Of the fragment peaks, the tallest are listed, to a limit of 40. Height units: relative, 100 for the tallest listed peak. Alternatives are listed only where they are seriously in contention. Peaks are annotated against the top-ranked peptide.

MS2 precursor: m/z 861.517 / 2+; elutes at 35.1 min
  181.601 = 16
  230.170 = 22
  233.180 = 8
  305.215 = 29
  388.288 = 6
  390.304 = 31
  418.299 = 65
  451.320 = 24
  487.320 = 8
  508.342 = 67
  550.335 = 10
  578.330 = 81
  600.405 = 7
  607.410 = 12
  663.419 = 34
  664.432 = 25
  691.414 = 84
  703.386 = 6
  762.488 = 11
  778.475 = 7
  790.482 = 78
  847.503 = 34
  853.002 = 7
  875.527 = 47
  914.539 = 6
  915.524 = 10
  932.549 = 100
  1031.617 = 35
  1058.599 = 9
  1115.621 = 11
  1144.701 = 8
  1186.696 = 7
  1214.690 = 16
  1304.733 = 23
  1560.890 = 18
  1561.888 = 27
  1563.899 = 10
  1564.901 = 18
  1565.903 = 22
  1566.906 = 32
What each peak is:
451.320: y1 +K(+304.21)
508.342: y2 +G
607.410: y3 +V
664.432: y4 +G
778.475: y5 +N
875.527: y6 +P
932.549: y7 +G
1031.617: y8 +V
1144.701: y9 +I
1304.733: y10 +C(+57.02)
418.299: b1 +(+304.21)-I
578.330: b2 +C(+57.02)
691.414: b3 +I
790.482: b4 +V
847.503: b5 +G
1058.599: b7 +PN
1115.621: b8 +G
1214.690: b9 +V
915.524: y7-NH3
390.304: a1
550.335: a2
663.419: a3
762.488: a4
1186.696: a9
853.002: p-NH3++
305.215: intact tag
Likeliest peptide: (+304.21)-IC(+57.02)IVGPNGVGK(+304.21)
Posterior probability: 0.99
Chemical formula: C64[13C]14H134N16[15N]4O20S
Backbone bonds with an ion: 10 of 10
Protein: ATP-binding cassette sub-family F member 1 (Abcf1, Q6P542)
Organism: Mus musculus
Observed mass: 1721.019 Da

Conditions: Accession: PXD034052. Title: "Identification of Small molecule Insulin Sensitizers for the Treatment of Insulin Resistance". The sample under study is from Mus musculus. The sample: multiplex: pooled TMTpro-16plex channels of mixed experimental conditions. Digestion: trypsin. MS instrument: Orbitrap Eclipse | fragmentation: HCD.